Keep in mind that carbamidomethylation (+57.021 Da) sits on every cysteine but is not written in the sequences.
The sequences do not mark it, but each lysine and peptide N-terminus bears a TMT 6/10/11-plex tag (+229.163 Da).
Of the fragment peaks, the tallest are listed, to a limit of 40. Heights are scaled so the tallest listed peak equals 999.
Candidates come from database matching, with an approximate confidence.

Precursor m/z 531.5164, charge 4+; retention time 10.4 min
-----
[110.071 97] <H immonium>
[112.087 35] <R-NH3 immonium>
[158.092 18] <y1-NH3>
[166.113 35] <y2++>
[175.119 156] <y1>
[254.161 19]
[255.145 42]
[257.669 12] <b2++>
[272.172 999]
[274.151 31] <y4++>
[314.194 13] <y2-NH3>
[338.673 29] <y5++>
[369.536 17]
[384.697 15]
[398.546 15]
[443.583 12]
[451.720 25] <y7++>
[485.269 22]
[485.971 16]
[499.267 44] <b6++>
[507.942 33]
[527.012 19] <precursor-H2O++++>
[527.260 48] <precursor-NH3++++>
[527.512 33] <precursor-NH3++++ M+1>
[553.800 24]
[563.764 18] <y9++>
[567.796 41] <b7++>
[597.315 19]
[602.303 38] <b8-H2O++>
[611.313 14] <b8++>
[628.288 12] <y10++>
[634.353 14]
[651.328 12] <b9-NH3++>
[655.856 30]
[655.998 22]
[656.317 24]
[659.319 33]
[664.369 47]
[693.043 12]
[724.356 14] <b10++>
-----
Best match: QRPQEEHSPEESERR, probability 0.99
Modified residues: only the fixed ones
Chemical formula: C83[13C]4H140N29[15N]O32
Theoretical neutral mass: 2122.0354 Da
Explained intensity: 34%
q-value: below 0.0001
Order taken from the database: Q1-R2, P3-E5, P9-E10, S12-E13

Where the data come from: The origin of the sample is Mus musculus. Recorded for this sample: strain: C57BL/6N; sex: male and female mixed in TMT set. Protease: trypsin. Recorded with HCD fragmentation (instrument: Orbitrap Exploris 240).